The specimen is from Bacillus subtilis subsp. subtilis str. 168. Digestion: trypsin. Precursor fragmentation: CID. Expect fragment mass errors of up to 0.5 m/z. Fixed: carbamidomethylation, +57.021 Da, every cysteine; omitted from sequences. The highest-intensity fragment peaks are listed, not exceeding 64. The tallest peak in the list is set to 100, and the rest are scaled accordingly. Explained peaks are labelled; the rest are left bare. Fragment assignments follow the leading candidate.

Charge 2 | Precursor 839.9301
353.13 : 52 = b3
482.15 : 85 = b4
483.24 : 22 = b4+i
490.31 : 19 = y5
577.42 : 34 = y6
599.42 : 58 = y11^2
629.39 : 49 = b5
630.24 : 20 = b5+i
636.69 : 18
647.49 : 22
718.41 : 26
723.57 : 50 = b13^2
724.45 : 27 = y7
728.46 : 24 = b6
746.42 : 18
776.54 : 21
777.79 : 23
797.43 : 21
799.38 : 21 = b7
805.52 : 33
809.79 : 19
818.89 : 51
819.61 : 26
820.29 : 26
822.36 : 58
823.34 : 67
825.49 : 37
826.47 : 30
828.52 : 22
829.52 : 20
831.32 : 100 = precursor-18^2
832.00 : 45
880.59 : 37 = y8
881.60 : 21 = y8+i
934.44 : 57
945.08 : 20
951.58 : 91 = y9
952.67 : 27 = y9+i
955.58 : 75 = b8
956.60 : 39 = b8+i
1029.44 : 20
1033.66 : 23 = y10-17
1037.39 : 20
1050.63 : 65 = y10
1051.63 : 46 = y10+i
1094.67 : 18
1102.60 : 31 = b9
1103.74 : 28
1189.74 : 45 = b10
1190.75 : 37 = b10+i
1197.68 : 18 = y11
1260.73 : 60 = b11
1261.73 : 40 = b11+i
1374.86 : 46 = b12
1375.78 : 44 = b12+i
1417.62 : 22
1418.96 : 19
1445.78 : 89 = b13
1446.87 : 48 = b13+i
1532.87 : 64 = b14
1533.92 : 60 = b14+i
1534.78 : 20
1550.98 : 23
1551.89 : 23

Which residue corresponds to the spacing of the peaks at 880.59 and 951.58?
The difference is 70.99, which corresponds to alanine (A), residue mass 71.04.

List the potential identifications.
[Gln->pyro-Glu]-QLQEFVARFSANASK (99%)

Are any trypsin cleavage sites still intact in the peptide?
1 (after R8).

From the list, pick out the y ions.
y5, y6, y7, y8, y9, y10 and y11.